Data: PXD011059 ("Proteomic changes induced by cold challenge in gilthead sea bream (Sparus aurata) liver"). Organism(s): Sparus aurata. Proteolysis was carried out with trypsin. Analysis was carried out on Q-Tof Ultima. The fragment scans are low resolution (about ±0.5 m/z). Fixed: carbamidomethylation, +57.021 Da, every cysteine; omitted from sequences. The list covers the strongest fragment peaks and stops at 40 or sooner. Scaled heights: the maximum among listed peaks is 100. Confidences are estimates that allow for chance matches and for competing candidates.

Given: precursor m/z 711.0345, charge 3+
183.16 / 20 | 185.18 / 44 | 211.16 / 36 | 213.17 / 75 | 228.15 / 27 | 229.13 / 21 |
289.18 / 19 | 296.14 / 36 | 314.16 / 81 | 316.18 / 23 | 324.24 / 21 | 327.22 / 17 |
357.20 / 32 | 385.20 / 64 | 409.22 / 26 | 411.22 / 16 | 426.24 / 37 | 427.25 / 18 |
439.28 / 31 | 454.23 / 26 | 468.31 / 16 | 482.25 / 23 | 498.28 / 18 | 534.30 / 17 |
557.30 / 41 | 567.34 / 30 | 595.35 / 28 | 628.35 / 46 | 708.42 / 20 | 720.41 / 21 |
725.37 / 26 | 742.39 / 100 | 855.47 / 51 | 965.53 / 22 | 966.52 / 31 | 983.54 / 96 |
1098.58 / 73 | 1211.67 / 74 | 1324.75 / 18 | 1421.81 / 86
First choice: IVLPTDAPILDQINAMHNR - very strong, 99%
Modifications: none
Elemental formula: C93H155N27O28S
Calculated monoisotopic mass: 2130.1256 Da
Error: -20.6 ppm
Cleavages seen: 13 of 18
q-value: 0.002
Taxon: Sparus aurata
Order not fixed by the main ion series: I1-V2, L3-D6, N18-R19
Annotation:
* 742.39 = y(6)
* 983.54 = y(8)
* 1421.81 = y(12)
* 213.17 = b(2)
* 1211.67 = y(10)
* 1098.58 = y(9)
* 855.47 = y(7)
* 628.35 = y(5)
* 185.18 = a(2)
* 557.30 = y(4)
* 426.24 = y(3)
* 966.52 = y(8)-NH3
* 725.37 = y(6)-NH3
* 409.22 = y(3)-NH3
* 965.53 = y(8)-H2O
* 289.18 = y(2)
* 1324.75 = y(11)
* 498.28 = y(13)³⁺